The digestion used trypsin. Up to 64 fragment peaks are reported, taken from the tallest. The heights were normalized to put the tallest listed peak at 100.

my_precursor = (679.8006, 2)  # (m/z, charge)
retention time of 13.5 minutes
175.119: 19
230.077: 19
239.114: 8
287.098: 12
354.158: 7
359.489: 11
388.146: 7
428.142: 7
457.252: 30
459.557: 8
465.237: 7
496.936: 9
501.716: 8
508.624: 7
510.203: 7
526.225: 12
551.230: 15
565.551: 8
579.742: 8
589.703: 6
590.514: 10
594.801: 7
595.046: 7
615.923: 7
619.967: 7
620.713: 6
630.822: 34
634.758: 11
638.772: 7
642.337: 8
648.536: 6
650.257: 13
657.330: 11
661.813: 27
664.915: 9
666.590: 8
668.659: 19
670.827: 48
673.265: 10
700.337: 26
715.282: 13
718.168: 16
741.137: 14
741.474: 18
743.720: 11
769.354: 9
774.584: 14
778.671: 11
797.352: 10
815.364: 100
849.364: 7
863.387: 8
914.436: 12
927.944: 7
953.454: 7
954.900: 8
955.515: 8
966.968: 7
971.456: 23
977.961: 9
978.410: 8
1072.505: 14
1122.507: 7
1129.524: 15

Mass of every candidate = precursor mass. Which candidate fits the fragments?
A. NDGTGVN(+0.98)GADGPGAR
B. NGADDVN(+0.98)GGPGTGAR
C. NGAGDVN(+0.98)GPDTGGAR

A: NDGTGVN(+0.98)GADGPGAR.

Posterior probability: 99%
What each peak is:
815.364 → y9
457.252 → y5
700.337 → y8
971.456 → y11
175.119 → y1
230.077 → b2
1129.524 → y13
1072.505 → y12
287.098 → b3
526.225 → b6-H2O
914.436 → y10
797.352 → y9-H2O
428.142 → b5-NH3
388.146 → b4